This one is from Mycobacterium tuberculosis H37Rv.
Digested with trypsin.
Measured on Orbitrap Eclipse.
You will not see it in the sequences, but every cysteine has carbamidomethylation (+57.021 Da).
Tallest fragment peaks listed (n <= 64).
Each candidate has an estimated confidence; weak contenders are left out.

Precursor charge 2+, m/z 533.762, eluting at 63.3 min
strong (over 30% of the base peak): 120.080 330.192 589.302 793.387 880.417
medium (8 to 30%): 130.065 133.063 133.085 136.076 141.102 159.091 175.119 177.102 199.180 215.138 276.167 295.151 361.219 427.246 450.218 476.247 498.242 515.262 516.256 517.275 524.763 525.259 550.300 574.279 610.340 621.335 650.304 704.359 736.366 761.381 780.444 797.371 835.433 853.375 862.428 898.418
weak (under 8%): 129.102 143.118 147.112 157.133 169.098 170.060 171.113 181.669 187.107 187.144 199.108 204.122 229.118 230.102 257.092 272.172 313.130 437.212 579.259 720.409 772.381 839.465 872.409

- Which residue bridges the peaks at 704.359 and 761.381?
  The distance between the peaks is 57.022, which fits the residue mass of glycine (G), 57.021.

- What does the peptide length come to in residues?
  The peptide is 10 residues long.

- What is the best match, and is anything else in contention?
  GFTGDLDSVR (prob. 99%)

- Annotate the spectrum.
  imm. F = 120.080 | y1 = 175.119 | a2 = 177.102 | y3 = 361.219 | y4 = 476.247 | precursor-H2O^2+ = 524.763 | y6 = 704.359 | y7 = 761.381 | y8 = 862.428